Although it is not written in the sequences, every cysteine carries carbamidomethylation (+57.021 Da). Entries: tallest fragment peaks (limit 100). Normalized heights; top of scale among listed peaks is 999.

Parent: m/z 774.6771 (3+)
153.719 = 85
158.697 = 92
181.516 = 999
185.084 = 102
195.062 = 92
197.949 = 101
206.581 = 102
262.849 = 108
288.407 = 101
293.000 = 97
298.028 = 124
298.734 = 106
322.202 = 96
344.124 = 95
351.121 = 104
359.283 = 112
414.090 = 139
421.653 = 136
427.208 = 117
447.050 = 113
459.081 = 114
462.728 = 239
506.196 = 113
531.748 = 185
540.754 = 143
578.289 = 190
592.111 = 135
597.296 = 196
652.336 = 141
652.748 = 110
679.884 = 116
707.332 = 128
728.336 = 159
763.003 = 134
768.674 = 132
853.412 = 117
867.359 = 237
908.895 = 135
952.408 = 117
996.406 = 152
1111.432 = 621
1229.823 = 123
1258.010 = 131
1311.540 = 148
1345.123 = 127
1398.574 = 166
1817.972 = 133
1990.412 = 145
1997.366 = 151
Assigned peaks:
y6+	578.289
y7+ +E	707.332
y8+ +C	867.359
y9+ +E	996.406
y10+ +D	1111.432
y12+ +SI	1311.540
y13+ +S	1398.574
b6+	652.336
b8+ +SN	853.412
b8++	427.208
b9++ +A	462.728
b14++	728.336
b11-H2O++	540.754
b12-H2O++	597.296
precursor-H2O+++	768.674
Possible sequences:
#1 RHAMGVSNASSIDECEASSSAR (90%)
Modifications: only the fixed ones | Calculated mass: 2321.0125 Da | Precursor mass error: -1.3 ppm | Matched intensity: 37% | Taxon: Chlamydomonas reinhardtii | Neutral mass: 2321.009 Da | Residues whose order the peaks leave open: R1-V6, S7-N8, S11-I12, A17-R22

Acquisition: Material from Chlamydomonas reinhardtii was analysed. Experimental condition: strain: CC-4422 (dhc1b-3, mt+); genotype: dhc1b-3 temperature-sensitive dynein-2 heavy chain mutant; material: cilia; treatment: 34 °C for 10 hours, in situ DSSO cross-linking; medium: Tris-acetate-phosphate (TAP); extract: DSSO cross-linked peptides, size exclusion chromatography fraction; fraction: SEC C4. Cleaved with trypsin. Acquisition was done on Orbitrap Eclipse.